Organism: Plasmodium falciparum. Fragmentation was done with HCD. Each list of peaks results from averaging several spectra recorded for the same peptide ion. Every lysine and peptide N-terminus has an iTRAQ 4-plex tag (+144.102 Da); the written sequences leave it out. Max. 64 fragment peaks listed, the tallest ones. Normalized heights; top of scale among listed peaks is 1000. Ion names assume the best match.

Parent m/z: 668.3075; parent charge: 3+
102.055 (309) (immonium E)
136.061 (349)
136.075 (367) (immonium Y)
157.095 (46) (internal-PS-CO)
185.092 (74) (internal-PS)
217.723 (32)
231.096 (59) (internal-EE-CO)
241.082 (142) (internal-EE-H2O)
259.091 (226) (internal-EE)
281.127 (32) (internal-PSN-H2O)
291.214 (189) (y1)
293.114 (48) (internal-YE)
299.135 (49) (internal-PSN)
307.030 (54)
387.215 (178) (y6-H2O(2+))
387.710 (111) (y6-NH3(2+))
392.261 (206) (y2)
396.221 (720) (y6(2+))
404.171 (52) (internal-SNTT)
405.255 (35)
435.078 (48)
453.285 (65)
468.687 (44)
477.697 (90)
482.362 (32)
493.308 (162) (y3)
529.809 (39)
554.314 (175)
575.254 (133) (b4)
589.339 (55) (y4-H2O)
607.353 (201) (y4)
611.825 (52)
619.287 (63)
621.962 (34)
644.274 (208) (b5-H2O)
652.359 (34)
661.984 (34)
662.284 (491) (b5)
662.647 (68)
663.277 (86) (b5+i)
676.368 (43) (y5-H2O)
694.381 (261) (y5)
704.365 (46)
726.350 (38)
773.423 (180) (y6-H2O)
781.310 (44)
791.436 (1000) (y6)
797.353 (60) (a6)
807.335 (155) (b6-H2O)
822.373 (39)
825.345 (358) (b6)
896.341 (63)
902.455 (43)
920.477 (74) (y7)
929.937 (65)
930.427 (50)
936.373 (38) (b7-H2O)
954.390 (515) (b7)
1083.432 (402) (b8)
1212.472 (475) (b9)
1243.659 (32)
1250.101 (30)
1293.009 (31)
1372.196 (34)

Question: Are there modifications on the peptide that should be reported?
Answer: The answer is no.

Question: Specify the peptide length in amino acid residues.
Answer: 15 residues.

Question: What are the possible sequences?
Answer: NSDNSYEEEPSNTTK
Confidence: almost certain
Other contenders: none

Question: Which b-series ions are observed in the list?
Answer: b4, b5, b6, b7, b8 and b9.

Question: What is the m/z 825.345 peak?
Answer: m/z 825.345 represents b6, namely the first 6 residues (NSDNSY), charge 1+.

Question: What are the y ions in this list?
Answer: y1, y2, y3, y4, y5, y6 and y7.